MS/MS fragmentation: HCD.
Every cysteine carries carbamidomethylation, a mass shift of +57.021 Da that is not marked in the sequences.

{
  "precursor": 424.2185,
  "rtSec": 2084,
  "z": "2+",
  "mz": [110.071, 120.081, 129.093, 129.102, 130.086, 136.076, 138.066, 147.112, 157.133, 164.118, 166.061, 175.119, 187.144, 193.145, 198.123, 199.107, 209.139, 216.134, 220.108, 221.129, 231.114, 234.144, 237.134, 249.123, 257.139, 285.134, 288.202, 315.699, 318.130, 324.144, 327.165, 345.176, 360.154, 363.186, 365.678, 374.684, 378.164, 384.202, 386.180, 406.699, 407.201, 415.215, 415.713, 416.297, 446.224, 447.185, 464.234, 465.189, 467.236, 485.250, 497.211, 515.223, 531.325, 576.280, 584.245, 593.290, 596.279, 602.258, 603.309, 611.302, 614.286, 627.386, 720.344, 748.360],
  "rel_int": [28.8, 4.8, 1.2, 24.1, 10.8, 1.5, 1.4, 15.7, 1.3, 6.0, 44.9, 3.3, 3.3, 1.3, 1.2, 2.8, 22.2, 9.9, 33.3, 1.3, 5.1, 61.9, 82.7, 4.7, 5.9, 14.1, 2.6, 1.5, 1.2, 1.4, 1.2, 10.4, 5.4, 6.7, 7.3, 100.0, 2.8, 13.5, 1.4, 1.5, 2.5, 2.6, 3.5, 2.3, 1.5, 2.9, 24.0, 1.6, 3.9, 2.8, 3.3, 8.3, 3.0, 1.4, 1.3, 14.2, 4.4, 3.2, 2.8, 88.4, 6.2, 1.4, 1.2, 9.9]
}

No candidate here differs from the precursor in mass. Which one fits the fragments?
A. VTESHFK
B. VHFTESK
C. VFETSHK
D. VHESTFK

B, peptide VHFTESK. Looking at matched b and y ions, we get 3 for A, 11 for B, 3 for C and 5 for D.

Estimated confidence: 99%
Annotation:
ion	m/z
y1	147.112
y2	234.144
y3	363.186
y4	464.234
y5	611.302
y6	748.360
y6²⁺	374.684
b2	237.134
b3	384.202
b4	485.250
b5	614.286
y1-H2O	129.102
y1-NH3	130.086
y2-H2O	216.134
y3-H2O	345.176
y4-H2O	446.224
y5-H2O	593.290
y6-H2O²⁺	365.678
b4-H2O	467.236
b5-H2O	596.279
a2	209.139
precursor-H2O²⁺	415.215
internal FT-CO	221.129
internal FT-H2O	231.114
internal FT	249.123
internal HF-CO	257.139
internal HF	285.134
internal TES	318.130
internal FTE-H2O	360.154
internal FTE	378.164
internal HFT	386.180
internal HFTE	515.223
H immonium	110.071
F immonium	120.081